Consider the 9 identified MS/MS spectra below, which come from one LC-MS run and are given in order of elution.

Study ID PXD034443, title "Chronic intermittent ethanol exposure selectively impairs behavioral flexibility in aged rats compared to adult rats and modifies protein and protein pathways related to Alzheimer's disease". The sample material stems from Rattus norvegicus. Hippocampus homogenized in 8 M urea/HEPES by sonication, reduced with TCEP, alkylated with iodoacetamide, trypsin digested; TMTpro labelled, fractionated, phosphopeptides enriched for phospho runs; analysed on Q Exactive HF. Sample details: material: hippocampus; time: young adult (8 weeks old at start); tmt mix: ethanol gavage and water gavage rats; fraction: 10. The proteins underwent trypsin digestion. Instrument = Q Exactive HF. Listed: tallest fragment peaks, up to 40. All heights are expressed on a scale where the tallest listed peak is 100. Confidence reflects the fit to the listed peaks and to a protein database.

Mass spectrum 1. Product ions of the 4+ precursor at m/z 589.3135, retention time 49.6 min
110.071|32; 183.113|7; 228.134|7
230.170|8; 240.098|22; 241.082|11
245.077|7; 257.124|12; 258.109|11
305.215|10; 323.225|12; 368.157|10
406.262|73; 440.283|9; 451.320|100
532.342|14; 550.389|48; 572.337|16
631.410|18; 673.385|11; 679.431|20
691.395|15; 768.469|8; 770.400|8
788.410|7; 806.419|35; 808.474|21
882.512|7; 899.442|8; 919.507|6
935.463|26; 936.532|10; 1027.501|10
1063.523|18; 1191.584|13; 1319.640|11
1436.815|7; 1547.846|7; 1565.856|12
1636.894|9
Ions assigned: 228.134 -> int QV, 240.098 -> int EQ-H2O, 245.077 -> int DE, 257.124 -> int QQ, 258.109 -> int EQ, 305.215 -> intact tag, 406.262 -> b1+, 451.320 -> y1+, 550.389 -> y2+, 572.337 -> b3-H2O+, 673.385 -> b4-H2O+, 679.431 -> y3+, 691.395 -> b4+, 788.410 -> b5-H2O+, 806.419 -> b5+, 808.474 -> y4+, 919.507 -> y5-NH3+, 935.463 -> b6+, 936.532 -> y5+, 1063.523 -> b7+, 1191.584 -> b8+, 1319.640 -> b9+
Assignment: (+304.21)-TPSTDEQQQVQEEVK(+304.21)
P(correct): 99%
Formula: C87[13C]14H166N22[15N]4O37
Error: -0.4 ppm
Intensity explained: 72%

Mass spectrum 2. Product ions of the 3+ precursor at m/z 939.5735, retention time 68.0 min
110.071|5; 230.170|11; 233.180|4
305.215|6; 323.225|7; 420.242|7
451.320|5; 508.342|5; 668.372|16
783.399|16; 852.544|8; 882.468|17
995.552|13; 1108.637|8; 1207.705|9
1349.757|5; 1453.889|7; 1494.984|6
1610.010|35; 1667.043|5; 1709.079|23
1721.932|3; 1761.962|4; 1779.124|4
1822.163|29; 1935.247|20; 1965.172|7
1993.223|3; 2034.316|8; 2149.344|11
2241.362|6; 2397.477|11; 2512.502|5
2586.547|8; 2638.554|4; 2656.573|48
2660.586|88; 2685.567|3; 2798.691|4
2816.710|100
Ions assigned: 305.215 -> intact tag, 420.242 -> b1+, 451.320 -> y1+, 508.342 -> y2+, 668.372 -> y3+, 783.399 -> y4+, 852.544 -> b2+, 882.468 -> y5+, 995.552 -> y6+, 1108.637 -> y7+, 1207.705 -> y8+, 1494.984 -> b5+, 1610.010 -> b6+, 1709.079 -> b7+, 1822.163 -> b8+, 1935.247 -> b9+, 1965.172 -> y12+, 2034.316 -> b10+, 2149.344 -> b11+, 2397.477 -> y13+, 2816.710 -> prec+
Assignment: (+304.21)-DK(+304.21)PLK(+304.21)DVIIVDC(+57.02)GK(+304.21)
P(correct): 99%
Formula: C102[13C]28H222N22[15N]8O34S
Error: -0.0 ppm
Intensity explained: 61%

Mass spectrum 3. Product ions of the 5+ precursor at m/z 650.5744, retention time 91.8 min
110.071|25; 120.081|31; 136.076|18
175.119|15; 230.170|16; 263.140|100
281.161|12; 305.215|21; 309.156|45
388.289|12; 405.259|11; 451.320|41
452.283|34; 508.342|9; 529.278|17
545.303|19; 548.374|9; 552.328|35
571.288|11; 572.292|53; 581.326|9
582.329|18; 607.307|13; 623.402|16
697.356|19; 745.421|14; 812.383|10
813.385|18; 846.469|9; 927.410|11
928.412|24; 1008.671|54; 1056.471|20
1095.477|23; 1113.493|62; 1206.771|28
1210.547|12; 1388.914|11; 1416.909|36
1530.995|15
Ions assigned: 175.119 -> y1+, 305.215 -> intact tag, 529.278 -> y10-NH3++, 545.303 -> y5+, 548.374 -> a3+, 745.421 -> y7+, 846.469 -> y8+, 1008.671 -> b4+, 1206.771 -> b6+, 1388.914 -> a8+, 1416.909 -> b8+
Assignment: (+304.21)-TAVK(+304.21)PTPIILTDQGMDLTSLAVEAR
P(correct): 90%
Formula: C131[13C]14H248N32[15N]4O44S
Error: +0.3 ppm
Intensity explained: 24%

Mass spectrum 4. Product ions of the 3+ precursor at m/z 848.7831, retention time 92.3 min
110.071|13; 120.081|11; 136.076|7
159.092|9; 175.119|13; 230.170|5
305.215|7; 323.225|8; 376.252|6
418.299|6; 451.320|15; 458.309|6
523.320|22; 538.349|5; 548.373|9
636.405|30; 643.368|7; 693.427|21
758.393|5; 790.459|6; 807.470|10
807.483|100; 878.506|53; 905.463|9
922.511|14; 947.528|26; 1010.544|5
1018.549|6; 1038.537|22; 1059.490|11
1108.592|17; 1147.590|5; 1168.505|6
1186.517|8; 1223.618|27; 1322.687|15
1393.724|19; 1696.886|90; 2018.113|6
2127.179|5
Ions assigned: 110.071 -> imm H, 120.081 -> imm F, 159.092 -> imm W, 175.119 -> y1+, 305.215 -> intact tag, 376.252 -> b1+, 523.320 -> b2+, 538.349 -> y4+, 636.405 -> b3+, 693.427 -> b4+, 790.459 -> y7-NH3+, 807.470 -> b5+, 807.483 -> y7+, 878.506 -> b6+, 922.511 -> y8+, 1010.544 -> a7+, 1038.537 -> b7+, 1108.592 -> y9+, 1223.618 -> y10+, 1322.687 -> y11+, 1393.724 -> y12+
Assignment: (+304.21)-AFIGNAC(+57.02)IAVDWDPTALHLR
P(correct): 99%
Formula: C109[13C]7H179N29[15N]2O31S
Error: -0.2 ppm
Intensity explained: 64%

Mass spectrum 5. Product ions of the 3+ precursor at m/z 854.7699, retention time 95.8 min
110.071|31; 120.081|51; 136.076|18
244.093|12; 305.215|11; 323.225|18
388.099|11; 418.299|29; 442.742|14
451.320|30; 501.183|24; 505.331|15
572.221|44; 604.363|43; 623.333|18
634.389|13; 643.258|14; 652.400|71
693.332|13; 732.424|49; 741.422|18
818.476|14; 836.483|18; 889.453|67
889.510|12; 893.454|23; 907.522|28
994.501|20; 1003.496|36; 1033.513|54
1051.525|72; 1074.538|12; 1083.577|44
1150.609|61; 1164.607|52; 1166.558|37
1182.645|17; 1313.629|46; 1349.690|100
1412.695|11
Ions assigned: 120.081 -> imm F, 136.076 -> imm Y, 244.093 -> int NE, 305.215 -> intact tag, 418.299 -> b1+, 505.331 -> b2+, 634.389 -> b3-H2O+, 652.400 -> b3+, 693.332 -> y5+, 818.476 -> b5-H2O+, 836.483 -> b5+, 889.453 -> y7+, 889.510 -> b6-H2O+, 907.522 -> b6+, 1003.496 -> y8+, 1150.609 -> b8+, 1166.558 -> y9+, 1313.629 -> y10+, 1412.695 -> y11+
Assignment: (+304.21)-ISFPSANEVFYNPVQEFNR
P(correct): 99%
Formula: C112[13C]7H173N27[15N]2O34
Error: +0.1 ppm
Intensity explained: 44%

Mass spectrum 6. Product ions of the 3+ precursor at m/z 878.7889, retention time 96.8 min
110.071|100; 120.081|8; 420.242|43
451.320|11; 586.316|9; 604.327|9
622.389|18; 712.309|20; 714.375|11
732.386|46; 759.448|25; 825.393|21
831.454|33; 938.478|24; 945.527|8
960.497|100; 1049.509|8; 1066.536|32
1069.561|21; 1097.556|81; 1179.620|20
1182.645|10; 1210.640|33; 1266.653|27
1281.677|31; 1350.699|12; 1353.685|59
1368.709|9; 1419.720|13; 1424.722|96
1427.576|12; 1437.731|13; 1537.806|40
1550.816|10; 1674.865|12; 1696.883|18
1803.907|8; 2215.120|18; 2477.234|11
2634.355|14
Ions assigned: 110.071 -> imm H, 120.081 -> imm F, 420.242 -> b1+, 586.316 -> b3-H2O+, 604.327 -> b3+, 712.309 -> y5+, 714.375 -> b4-H2O+, 732.386 -> b4+, 825.393 -> y6+, 831.454 -> b5+, 938.478 -> y7+, 960.497 -> b6+, 1049.509 -> y8-NH3+, 1066.536 -> y8+, 1069.561 -> a7+, 1097.556 -> b7+, 1179.620 -> y9+, 1182.645 -> a8+, 1210.640 -> b8+, 1266.653 -> y10+, 1281.677 -> b9+, 1350.699 -> b10-H2O+, 1353.685 -> y11+, 1368.709 -> b10+, 1424.722 -> y12+, 1437.731 -> b11-H2O+, 1537.806 -> y13+, 1550.816 -> b12-H2O+, 1674.865 -> y14+, 1696.883 -> b13+, 1803.907 -> y15+, 2215.120 -> y19+, 2634.355 -> prec+
Assignment: (+304.21)-DPSQVEHLASSLQLITEC(+57.02)FR
P(correct): 99%
Formula: C108[13C]7H185N29[15N]2O37S
Error: +0.2 ppm
Intensity explained: 91%

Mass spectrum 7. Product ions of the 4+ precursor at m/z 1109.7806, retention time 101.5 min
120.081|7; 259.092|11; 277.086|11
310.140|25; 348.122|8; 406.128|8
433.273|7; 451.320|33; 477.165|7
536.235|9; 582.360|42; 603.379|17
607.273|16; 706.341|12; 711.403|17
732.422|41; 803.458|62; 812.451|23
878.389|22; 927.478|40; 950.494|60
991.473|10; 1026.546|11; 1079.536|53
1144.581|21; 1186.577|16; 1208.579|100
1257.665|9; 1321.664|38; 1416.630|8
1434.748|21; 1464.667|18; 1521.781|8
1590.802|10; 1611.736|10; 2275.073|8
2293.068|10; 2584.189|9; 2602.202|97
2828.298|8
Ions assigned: 120.081 -> imm F, 259.092 -> int EE, 277.086 -> int M(+15.99)E, 310.140 -> int PPD, 348.122 -> int EAM(+15.99), 406.128 -> int M(+15.99)EE, 433.273 -> b1+, 451.320 -> y1+, 477.165 -> int EAM(+15.99)E, 536.235 -> int PEPPD, 582.360 -> y2+, 603.379 -> b3+, 607.273 -> int PPDPAE, 711.403 -> y3+, 732.422 -> b4+, 803.458 -> b5+, 812.451 -> y4+, 927.478 -> y5+, 950.494 -> b6+, 1026.546 -> y6+, 1079.536 -> b7+, 1144.581 -> b8-CH4SO+, 1186.577 -> y7+, 1208.579 -> b8+, 1257.665 -> b9-CH4SO+, 1321.664 -> b9+, 1434.748 -> b10+, 1464.667 -> y9+, 1521.781 -> b11+, 1590.802 -> b12-H2O+, 1611.736 -> y10+, 2275.073 -> y17-H2O+, 2293.068 -> y17+, 2584.189 -> y20-H2O+, 2602.202 -> y20+, 2828.298 -> y22+
Assignment: (+304.21)-QGLEAM(+15.99)EEILSSPEPPDPAEVGDLFYDC(+57.02)VDTEMK(+304.21)
P(correct): 99%
Formula: C180[13C]14H301N39[15N]4O68S3
Error: +0.1 ppm
Intensity explained: 94%

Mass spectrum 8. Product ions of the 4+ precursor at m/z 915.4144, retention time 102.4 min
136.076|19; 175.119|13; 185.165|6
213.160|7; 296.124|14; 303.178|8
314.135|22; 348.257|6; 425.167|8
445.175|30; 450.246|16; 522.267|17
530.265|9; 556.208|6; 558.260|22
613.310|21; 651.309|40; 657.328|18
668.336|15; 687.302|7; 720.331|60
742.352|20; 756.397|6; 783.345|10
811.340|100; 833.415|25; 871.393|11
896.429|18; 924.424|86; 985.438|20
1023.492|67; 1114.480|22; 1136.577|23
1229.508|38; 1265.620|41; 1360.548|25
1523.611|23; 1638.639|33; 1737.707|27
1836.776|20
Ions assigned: 136.076 -> imm Y, 175.119 -> y1+, 185.165 -> int IV-CO, 213.160 -> int IV, 296.124 -> int EPS-H2O, 303.178 -> y2+, 314.135 -> int EPS, 445.175 -> int PSEM, 450.246 -> y3+, 522.267 -> b2+, 558.260 -> int PSEMI, 613.310 -> y4+, 651.309 -> b3+, 657.328 -> int PSEMIV, 742.352 -> y5+, 783.345 -> a4+, 811.340 -> b4+, 871.393 -> y6+, 896.429 -> a5+, 924.424 -> b5+, 985.438 -> y7+, 1023.492 -> b6+, 1114.480 -> y8+, 1136.577 -> b7+, 1229.508 -> y9+, 1265.620 -> b8+, 1360.548 -> y10+, 1523.611 -> y11+, 1638.639 -> y12+, 1737.707 -> y13+, 1836.776 -> y14+
Assignment: (+304.21)-GC(+57.02)EC(+57.02)IVLEPSEMIVVDYMDENEEYFQR
P(correct): 99%
Formula: C151[13C]7H241N35[15N]2O54S4
Error: -0.6 ppm
Intensity explained: 86%

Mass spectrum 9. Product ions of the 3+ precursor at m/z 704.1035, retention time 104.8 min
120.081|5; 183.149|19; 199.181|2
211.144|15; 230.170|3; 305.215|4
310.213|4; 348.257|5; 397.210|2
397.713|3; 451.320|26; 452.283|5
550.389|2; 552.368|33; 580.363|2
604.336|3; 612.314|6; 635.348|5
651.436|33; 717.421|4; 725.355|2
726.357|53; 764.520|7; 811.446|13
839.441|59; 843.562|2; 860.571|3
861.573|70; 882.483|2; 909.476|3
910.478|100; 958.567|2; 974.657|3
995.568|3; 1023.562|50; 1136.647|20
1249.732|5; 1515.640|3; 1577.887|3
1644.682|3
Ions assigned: 120.081 -> imm F, 183.149 -> int LP-CO, 211.144 -> int LP, 305.215 -> intact tag, 310.213 -> int PIV, 451.320 -> y1+, 452.283 -> b1+, 552.368 -> y2+, 612.314 -> b2+, 651.436 -> y3+, 726.357 -> b3+, 764.520 -> y4+, 811.446 -> a4+, 839.441 -> b4+, 843.562 -> y5-H2O+, 861.573 -> y5+, 882.483 -> a5+, 910.478 -> b5+, 974.657 -> y6+, 995.568 -> a6+, 1023.562 -> b6+, 1136.647 -> b7+, 1249.732 -> b8+
Assignment: (+304.21)-FC(+57.02)NLALLLPIVTK(+304.21)
P(correct): 99%
Formula: C87[13C]14H170N18[15N]4O23S
Error: +0.3 ppm
Intensity explained: 91%